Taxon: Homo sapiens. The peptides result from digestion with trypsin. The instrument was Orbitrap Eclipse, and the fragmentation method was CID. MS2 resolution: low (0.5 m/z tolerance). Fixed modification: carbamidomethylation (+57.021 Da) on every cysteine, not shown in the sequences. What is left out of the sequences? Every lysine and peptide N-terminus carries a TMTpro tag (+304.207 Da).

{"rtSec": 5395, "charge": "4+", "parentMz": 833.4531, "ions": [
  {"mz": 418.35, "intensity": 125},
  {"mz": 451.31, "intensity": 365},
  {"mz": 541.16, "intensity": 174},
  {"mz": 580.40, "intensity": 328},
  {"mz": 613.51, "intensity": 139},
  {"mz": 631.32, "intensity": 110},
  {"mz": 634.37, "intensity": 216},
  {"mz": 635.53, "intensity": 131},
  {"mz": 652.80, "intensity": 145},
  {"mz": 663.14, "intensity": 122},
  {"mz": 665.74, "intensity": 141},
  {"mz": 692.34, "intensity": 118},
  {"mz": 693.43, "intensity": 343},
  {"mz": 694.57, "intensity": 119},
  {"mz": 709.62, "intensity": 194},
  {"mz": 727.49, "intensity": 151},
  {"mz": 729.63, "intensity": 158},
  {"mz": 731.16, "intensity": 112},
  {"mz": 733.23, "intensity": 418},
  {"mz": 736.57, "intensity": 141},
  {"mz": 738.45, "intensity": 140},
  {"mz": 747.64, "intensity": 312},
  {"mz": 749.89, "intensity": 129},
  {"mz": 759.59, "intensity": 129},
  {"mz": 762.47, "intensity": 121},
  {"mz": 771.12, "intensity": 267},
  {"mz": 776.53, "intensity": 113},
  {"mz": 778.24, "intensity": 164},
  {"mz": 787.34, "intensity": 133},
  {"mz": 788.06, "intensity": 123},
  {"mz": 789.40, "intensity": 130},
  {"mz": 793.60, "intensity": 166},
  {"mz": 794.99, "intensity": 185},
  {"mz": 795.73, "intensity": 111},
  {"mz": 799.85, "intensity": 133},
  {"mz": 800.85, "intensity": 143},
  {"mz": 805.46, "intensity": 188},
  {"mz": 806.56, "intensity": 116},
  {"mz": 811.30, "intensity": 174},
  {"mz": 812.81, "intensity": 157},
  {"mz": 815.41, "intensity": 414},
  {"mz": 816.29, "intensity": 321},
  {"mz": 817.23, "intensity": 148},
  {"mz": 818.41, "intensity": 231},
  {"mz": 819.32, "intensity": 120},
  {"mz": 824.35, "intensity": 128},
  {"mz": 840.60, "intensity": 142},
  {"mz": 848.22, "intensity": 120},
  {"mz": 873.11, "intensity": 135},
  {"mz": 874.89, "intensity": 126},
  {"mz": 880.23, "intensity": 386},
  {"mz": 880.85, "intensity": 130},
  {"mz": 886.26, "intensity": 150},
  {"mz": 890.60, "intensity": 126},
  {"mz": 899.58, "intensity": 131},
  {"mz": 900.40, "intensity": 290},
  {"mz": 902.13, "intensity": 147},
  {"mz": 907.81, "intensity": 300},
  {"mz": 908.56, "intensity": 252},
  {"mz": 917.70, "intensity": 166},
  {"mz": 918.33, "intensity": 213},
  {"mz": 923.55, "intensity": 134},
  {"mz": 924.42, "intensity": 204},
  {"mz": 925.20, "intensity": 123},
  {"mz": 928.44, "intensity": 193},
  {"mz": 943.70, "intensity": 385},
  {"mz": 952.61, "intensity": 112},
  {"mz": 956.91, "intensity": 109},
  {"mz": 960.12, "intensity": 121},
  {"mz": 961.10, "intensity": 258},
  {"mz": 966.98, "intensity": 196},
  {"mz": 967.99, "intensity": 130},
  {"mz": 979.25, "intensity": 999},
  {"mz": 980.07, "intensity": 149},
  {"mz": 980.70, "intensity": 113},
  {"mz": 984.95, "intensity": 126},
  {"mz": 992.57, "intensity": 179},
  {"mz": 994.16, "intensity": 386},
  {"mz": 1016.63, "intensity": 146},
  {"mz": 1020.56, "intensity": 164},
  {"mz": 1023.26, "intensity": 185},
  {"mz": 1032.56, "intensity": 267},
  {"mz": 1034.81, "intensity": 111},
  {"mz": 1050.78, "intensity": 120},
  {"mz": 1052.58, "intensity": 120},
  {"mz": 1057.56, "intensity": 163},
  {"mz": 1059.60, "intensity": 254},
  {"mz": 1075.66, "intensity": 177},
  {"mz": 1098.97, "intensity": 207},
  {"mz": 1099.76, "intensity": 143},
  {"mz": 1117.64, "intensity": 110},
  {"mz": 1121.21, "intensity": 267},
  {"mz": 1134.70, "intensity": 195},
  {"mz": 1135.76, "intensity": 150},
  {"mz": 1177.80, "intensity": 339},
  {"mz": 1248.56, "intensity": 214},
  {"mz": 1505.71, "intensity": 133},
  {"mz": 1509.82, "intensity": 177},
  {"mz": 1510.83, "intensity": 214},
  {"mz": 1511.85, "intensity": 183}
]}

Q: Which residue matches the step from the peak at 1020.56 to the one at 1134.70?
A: Peak-to-peak difference 114.14; matches asparagine (N), residue mass 114.04.

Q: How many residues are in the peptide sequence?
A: 24 amino acid residues.

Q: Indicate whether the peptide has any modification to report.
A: Negative.

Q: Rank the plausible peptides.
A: VVMITGDNPLTACHVAQELHFIEK (confidence 0.99)

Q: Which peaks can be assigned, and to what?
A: 451.31 y_1, 580.40 y_2, 693.43 y_3, 840.60 y_4, 943.70 y_13^2+, 994.16 y_14^2+, 1050.78 y_15^2+, 733.23 y_16^3+, 634.37 b_3, 1020.56 b_7, 1134.70 b_8, 956.91 b_15^2+, 1121.21 b_18^2+, 1177.80 b_19^2+, 880.23 b_21^3+, 992.57 b_16^2+ or a_7, 694.57 y_3 isotope, 1135.76 b_8 isotope

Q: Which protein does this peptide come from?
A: Endoplasmic reticulum transmembrane helix translocase (ATP13A1, Q9HD20), residues 743 to 766.

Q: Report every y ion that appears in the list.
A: y1, y2, y3, y4, y13, y14, y15 and y16.